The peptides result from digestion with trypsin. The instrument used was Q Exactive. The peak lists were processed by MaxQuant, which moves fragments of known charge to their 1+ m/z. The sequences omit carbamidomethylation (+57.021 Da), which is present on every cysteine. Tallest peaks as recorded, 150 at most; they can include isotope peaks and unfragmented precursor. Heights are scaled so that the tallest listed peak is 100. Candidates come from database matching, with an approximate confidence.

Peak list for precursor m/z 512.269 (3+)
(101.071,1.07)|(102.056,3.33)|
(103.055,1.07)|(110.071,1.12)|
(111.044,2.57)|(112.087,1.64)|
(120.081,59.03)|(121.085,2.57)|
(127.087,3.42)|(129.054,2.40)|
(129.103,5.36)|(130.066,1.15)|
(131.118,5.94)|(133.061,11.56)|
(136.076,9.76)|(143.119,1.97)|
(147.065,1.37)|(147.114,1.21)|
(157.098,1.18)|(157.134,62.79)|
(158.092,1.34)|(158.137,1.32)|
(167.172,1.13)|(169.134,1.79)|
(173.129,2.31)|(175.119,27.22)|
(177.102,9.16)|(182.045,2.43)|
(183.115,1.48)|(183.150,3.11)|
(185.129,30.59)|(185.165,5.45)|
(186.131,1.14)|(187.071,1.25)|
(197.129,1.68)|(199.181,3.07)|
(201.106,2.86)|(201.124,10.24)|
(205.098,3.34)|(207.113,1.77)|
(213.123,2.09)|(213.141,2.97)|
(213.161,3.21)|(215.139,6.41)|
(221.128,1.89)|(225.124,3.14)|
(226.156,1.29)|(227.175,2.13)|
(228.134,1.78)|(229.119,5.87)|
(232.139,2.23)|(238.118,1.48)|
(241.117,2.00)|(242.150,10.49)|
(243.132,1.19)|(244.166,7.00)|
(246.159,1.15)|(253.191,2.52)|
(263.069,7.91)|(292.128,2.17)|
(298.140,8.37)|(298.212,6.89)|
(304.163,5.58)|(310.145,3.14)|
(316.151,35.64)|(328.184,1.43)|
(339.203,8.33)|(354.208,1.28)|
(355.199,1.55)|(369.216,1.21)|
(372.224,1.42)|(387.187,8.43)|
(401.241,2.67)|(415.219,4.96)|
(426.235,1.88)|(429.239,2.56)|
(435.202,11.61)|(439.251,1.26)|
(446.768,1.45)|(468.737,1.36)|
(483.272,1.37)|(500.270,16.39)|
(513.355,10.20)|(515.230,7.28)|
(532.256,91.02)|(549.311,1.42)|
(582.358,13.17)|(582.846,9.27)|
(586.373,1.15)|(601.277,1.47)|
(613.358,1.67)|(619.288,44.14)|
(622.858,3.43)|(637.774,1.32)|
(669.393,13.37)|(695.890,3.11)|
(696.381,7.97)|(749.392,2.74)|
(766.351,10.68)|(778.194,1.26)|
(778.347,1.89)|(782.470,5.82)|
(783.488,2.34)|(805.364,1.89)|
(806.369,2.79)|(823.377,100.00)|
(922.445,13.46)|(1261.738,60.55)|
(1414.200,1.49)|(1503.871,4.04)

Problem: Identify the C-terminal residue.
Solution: Arginine [R].

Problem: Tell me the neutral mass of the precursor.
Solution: Result 1533.785 Da; calc: (m/z − 1.00728) × 3.

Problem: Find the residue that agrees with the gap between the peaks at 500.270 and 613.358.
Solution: The residue matching the gap of 113.088 is leucine or isoleucine (L/I), residue mass 113.084.

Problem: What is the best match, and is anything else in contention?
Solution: AIISDLVGFSPMER - 99%

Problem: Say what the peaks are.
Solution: 102.056 imm(E); 112.087 imm(R-NH3); 120.081 imm(F); 121.085 imm(F) iso1; 129.103 internal VG-CO; 157.098 internal VG; 157.134 a2; 158.092 y1-NH3; 158.137 a2 iso1; 173.129 internal IS-CO; 175.119 y1; 177.102 internal GF-CO; 183.115 internal IS-H2O; 185.129 b2; 185.165 internal LV-CO; 186.131 b2 iso1; 199.181 internal II-CO; 201.124 internal IS; 205.098 internal GF; 213.161 internal LV; 227.175 internal II; 229.119 internal DL; 292.128 internal GFS; 298.140 internal ISD-H2O; 298.212 b3; 304.163 y2; 310.145 y5++; 316.151 internal ISD; 328.184 internal DLV; 415.219 internal SDLV; 435.202 y3; 500.270 b5; 515.230 y4-NH3; 532.256 y4; 601.277 y5-H2O; 613.358 b6; 619.288 y5; 766.351 y6; 805.364 y7-H2O; 823.377 y7; 922.445 y8

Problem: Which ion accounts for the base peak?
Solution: m/z 823.377 is identified as y7, representing the last 7 residues (GFSPMER), charge 1+.